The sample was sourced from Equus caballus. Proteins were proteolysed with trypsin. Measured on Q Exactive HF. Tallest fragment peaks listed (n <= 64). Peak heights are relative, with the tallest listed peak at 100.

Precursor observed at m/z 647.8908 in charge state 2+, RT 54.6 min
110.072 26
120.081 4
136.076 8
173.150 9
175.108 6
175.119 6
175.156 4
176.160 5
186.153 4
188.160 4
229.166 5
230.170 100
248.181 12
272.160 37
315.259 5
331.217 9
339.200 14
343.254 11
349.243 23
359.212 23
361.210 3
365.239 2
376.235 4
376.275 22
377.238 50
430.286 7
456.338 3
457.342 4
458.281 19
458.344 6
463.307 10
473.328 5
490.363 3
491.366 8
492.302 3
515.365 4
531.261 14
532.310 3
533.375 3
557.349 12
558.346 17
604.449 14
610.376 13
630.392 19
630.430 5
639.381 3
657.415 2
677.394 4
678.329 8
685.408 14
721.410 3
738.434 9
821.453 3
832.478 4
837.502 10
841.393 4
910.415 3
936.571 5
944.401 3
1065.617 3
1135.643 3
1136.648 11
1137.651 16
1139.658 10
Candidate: (tmt)-EVVQFSK(tmt)
Confidence in the match: 99%
Monoisotopic mass: 1293.7698 Da | Intensity explained: 39% | Precursor neutral mass: 1293.767 Da | Order not fixed by the main ion series: none
Peak annotations:
* 120.081 = imm F
* 230.170 = tag ion
* 331.217 = a(1)
* 359.212 = b(1)
* 361.210 = y(4)-17^2
* 376.275 = y(1)
* 430.286 = a(2)
* 458.281 = b(2)
* 463.307 = y(2)
* 557.349 = b(3)
* 610.376 = y(3)
* 639.381 = parent-17^2
* 657.415 = a(4)
* 685.408 = b(4)
* 721.410 = y(4)-17
* 738.434 = y(4)
* 832.478 = b(5)
* 837.502 = y(5)
* 936.571 = y(6)